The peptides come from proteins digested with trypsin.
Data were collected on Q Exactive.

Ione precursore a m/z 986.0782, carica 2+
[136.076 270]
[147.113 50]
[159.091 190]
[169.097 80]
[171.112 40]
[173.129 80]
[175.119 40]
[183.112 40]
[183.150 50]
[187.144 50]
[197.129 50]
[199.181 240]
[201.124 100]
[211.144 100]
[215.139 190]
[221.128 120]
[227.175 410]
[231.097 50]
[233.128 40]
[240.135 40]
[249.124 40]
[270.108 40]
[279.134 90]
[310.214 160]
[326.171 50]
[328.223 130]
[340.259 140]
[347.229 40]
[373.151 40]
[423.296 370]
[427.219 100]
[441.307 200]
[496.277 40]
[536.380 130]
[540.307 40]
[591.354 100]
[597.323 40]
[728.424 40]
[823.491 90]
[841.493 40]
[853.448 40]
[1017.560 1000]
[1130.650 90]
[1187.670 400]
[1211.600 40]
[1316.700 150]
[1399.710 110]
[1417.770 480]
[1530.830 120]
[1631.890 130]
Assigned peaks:
1017.560 y9
1417.770 y13
227.175 b2
1187.670 y11
423.296 b4-H2O
199.181 a2
441.307 b4
215.139 int IT
310.214 int IIT-H2O
1316.700 y12
340.259 b3
328.223 int IIT
536.380 b5-H2O
1631.890 y15
1530.830 y14
201.124 int TV
211.144 int IP
427.219 int PTLD
591.354 y5
823.491 b8-H2O
1130.650 y10
173.129 int TV-CO
147.113 y1
183.150 int IP-CO
187.144 int IT-CO
197.129 int IT-H2O
231.097 int TE
171.112 int GI
183.112 int TV-H2O
347.229 y3
841.493 b8
Best hit: LIITITEGIPTLDMLTVK
Certainty: 99%
Other candidates: -
Mods: none; Elemental formula: C90H159N19O27S; Monoisotopic mass: 1970.1374 Da; Matched intensity: 79%; Backbone bonds with an ion: 11 of 17; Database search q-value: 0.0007; Neutral mass: 1970.142 Da